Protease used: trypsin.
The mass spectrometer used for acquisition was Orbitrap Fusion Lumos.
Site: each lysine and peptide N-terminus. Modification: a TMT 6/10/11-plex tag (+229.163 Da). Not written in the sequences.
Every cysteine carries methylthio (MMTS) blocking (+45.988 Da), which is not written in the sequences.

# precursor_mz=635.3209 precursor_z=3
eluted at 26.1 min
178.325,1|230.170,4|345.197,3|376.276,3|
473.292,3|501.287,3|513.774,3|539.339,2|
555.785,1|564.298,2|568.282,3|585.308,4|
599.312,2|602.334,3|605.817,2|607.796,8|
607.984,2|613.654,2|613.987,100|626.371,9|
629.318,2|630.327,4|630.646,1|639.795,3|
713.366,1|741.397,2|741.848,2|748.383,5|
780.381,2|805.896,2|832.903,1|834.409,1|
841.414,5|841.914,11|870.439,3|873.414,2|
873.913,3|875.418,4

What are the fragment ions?
ion	m/z
y1	376.276
y2	539.339
y3	626.371
y4	741.397
y5	870.439
y6^2	513.774
y7^2	564.298
y11^2	780.381
b1	345.197
b3	501.287
b4	630.327
b9^2	639.795
y7-NH3^2	555.785
y11-CH4SO^2	748.383
b5-CH4SO	713.366
a3	473.292
a4	602.334
p-CH4SO^3	613.987
p-H2O^3	629.318
tag ion	230.170

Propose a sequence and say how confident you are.
* DGVEM(ox)TREDSYK [0.99]

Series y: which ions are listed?
y1, y2, y3, y4, y5, y6, y7 and y11.

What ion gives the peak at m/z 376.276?
The peak at m/z 376.276 is the ion y1, which here means the last residue (K), charge 1+.

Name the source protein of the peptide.
Myosin-binding protein C, fast-type (Mybpc2, Q5XKE0), residues 376 to 387.